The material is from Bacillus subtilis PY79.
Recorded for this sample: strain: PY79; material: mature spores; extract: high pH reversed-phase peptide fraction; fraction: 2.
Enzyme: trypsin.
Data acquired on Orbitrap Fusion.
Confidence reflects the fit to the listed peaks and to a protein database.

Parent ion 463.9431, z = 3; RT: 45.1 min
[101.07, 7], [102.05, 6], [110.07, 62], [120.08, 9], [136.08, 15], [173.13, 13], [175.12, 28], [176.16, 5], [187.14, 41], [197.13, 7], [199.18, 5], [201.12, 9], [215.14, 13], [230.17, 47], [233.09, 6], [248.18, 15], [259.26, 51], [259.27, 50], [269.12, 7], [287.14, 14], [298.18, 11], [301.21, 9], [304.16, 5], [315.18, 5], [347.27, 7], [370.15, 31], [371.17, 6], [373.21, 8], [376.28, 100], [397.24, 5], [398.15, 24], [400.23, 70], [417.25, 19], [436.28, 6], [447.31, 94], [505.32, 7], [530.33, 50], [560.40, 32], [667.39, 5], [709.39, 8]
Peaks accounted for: 101.07 -> immonium Q, 102.05 -> immonium E, 187.14 -> a2, 197.13 -> b2-H2O, 215.14 -> b2, 230.17 -> cleaved tag, 269.12 -> int TGQ-H2O, 287.14 -> int TGQ, 298.18 -> b3-H2O, 376.28 -> y1, 397.24 -> b4-H2O, 447.31 -> y2, 560.40 -> y3
Plausible peptides:
1. TLTVETGQLAK[TMT6plex] (probable, 85%)
2. another sequence or form (outside chance, 15%)
Chemical formula: C58[13C]4H109N14[15N]O20; Monoisotopic mass: 1388.8078 Da; Precursor mass error: -0.2 ppm; Share of listed intensity explained: 42%; Backbone bonds with an ion: 4 of 10; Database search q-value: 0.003; Source protein: Polyribonucleotide nucleotidyltransferase (pnp, P50849); Residues: 16-26; Organism: Bacillus subtilis; Stretches of unproven order: T1-L2, T3-Q8